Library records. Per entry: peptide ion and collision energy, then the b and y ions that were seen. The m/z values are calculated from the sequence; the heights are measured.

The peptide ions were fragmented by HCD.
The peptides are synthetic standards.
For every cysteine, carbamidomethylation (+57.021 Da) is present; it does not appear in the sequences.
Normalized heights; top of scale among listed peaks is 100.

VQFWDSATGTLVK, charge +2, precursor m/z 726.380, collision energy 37
147.113 <14%> [y(1)] 228.134 <100%> [b(2)] 246.181 <12%> [y(2)] 345.213 <2%> [y(7)^2] 359.265 <10%> [y(3)] 375.203 <11%> [b(3)]
460.313 <7%> [y(4)] 517.334 <16%> [y(5)] 618.382 <17%> [y(6)] 689.419 <8%> [y(7)] 776.451 <20%> [y(8)] 891.478 <23%> [y(9)]
1077.557 <15%> [y(10)] 1224.626 <13%> [y(11)]

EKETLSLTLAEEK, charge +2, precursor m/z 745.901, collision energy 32
147.113 <12%> [y(1)] 258.145 <36%> [b(2)] 276.155 <22%> [y(2)] 387.187 <55%> [b(3)] 405.198 <17%> [y(3)] 476.235 <34%> [y(4)]
488.235 <8%> [b(4)] 508.287 <3%> [b(9)^2] 589.319 <22%> [y(5)] 601.319 <8%> [b(5)] 681.380 <18%> [y(12)^2] 688.351 <2%> [b(6)]
690.367 <36%> [y(6)] 801.435 <4%> [b(7)] 803.451 <27%> [y(7)] 890.483 <100%> [y(8)] 902.483 <3%> [b(8)] 1003.567 <41%> [y(9)]
1015.567 <4%> [b(9)] 1086.604 <9%> [b(10)] 1104.615 <60%> [y(10)] 1215.647 <18%> [b(11)] 1233.657 <69%> [y(11)] 1344.689 <1%> [b(12)]

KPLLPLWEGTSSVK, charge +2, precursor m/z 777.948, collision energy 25
147.113 <9%> [y(1)] 226.155 <17%> [b(2)] 246.181 <4%> [y(2)] 333.213 <3%> [y(3)] 339.239 <17%> [b(3)] 420.245 <2%> [y(4)]
452.323 <81%> [b(4)] 549.376 <2%> [b(5)] 552.290 <6%> [y(10)^2] 578.314 <8%> [y(6)] 608.832 <3%> [y(11)^2] 655.361 <1%> [b(12)^2]
662.460 <3%> [b(6)] 704.895 <2%> [b(13)^2] 707.357 <5%> [y(7)] 713.901 <29%> [y(13)^2] 848.539 <3%> [b(7)] 893.436 <8%> [y(8)]
977.582 <4%> [b(8)] 1006.520 <3%> [y(9)] 1103.573 <100%> [y(10)] 1216.657 <14%> [y(11)] 1309.715 <3%> [b(12)] 1329.741 <13%> [y(12)]
1408.783 <5%> [b(13)] 1426.794 <13%> [y(13)]

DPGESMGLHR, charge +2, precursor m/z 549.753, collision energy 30
175.119 <12%> [y(1)] 213.087 <16%> [b(2)] 270.108 <14%> [b(3)] 312.178 <8%> [y(2)] 350.682 <2%> [y(6)^2] 399.151 <14%> [b(4)]
415.203 <2%> [y(7)^2] 425.262 <3%> [y(3)] 443.714 <8%> [y(8)^2] 482.283 <21%> [y(4)] 486.183 <5%> [b(5)] 492.240 <100%> [y(9)^2]
613.324 <18%> [y(5)] 617.224 <3%> [b(6)] 674.245 <1%> [b(7)] 700.356 <52%> [y(6)] 787.329 <2%> [b(8)] 829.398 <15%> [y(7)]
886.420 <39%> [y(8)] 924.388 <2%> [b(9)]

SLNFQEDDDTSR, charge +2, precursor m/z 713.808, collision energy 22
175.119 <4%> [y(1)] 201.123 <36%> [b(2)] 262.151 <8%> [y(2)] 315.166 <52%> [b(3)] 363.199 <10%> [y(3)] 462.235 <32%> [b(4)]
478.226 <9%> [y(4)] 483.194 <7%> [y(8)^2] 556.728 <12%> [y(9)^2] 590.293 <17%> [b(5)] 593.253 <12%> [y(5)] 613.750 <100%> [y(10)^2]
670.292 <6%> [y(11)^2] 708.279 <46%> [y(6)] 719.336 <9%> [b(6)] 834.363 <3%> [b(7)] 837.322 <94%> [y(7)] 965.381 <89%> [y(8)]
1064.417 <2%> [b(9)] 1112.449 <60%> [y(9)] 1226.492 <35%> [y(10)]

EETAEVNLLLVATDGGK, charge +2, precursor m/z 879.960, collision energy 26
147.113 <2%> [y(1)] 204.134 <3%> [y(2)] 259.092 <13%> [b(2)] 261.156 <9%> [y(3)] 360.140 <11%> [b(3)] 376.183 <11%> [y(4)]
431.177 <10%> [b(4)] 477.230 <17%> [y(5)] 548.267 <65%> [y(6)] 560.220 <19%> [b(5)] 647.336 <49%> [y(7)] 659.288 <14%> [b(6)]
750.917 <5%> [y(15)^2] 760.420 <60%> [y(8)] 773.331 <5%> [b(7)] 815.438 <2%> [y(16)^2] 873.504 <63%> [y(9)] 886.415 <16%> [b(8)]
986.588 <31%> [y(10)] 999.499 <12%> [b(9)] 1100.631 <100%> [y(11)] 1112.583 <10%> [b(10)] 1199.699 <63%> [y(12)] 1211.652 <5%> [b(11)]
1328.742 <34%> [y(13)] 1399.779 <17%> [y(14)] 1500.827 <11%> [y(15)]

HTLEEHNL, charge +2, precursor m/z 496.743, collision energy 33
132.102 <7%> [y(1)] 239.114 <91%> [b(2)] 246.145 <29%> [y(2)] 352.198 <7%> [b(3)] 374.175 <86%> [b(6)^2] 383.204 <36%> [y(3)]
431.196 <59%> [b(7)^2] 481.241 <29%> [b(4)] 512.246 <11%> [y(4)] 610.283 <100%> [b(5)] 641.289 <14%> [y(5)] 747.342 <19%> [b(6)]
754.373 <22%> [y(6)] 855.421 <24%> [y(7)]